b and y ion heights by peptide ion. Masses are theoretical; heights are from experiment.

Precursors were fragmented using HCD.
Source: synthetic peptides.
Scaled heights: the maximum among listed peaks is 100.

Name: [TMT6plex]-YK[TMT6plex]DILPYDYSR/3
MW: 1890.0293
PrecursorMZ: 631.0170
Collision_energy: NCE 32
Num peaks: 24
175.119 24 y1
262.151 3 y2
375.749 4 b2++
393.234 4 b1
400.682 6 y6++
425.214 49 y3
433.263 100 b3++
489.805 35 b4++
540.241 4 y4
546.347 64 b5++
594.873 6 b6++
676.405 6 b7++
703.305 5 y5
733.918 77 b8++
749.909 7 y10++
800.357 40 y6
815.450 6 b9++
858.966 10 b10++
865.518 3 b3
913.441 10 y7
978.602 3 b4
1026.526 25 y8
1091.687 6 b5
1141.552 3 y9

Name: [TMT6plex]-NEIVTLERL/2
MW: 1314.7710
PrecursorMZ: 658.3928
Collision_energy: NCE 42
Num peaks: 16
132.102 5 y1
288.203 37 y2
344.213 31 b1
417.246 11 y3
473.256 100 b2
530.330 6 y4
586.340 82 b3
592.845 8 b8++
631.377 8 y5
685.408 54 b4
730.446 21 y6
786.456 40 b5
843.530 11 y7
899.540 8 b6
972.572 5 y8
1028.583 13 b7

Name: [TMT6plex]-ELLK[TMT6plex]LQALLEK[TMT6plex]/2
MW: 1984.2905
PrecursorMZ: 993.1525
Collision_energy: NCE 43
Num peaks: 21
359.213 72 b1
376.276 100 y1
472.297 75 b2
505.318 47 y2
585.381 54 b3
592.394 34 b6++
618.402 29 y3
627.913 17 b7++
684.455 16 b8++
700.966 6 y8++
731.486 23 y4
740.997 7 b9++
757.508 7 y9++
802.524 31 y5
930.582 15 y6
942.639 66 b4
1043.666 18 y7
1055.723 25 b5
1183.781 32 b6
1254.819 23 b7
1367.903 8 b8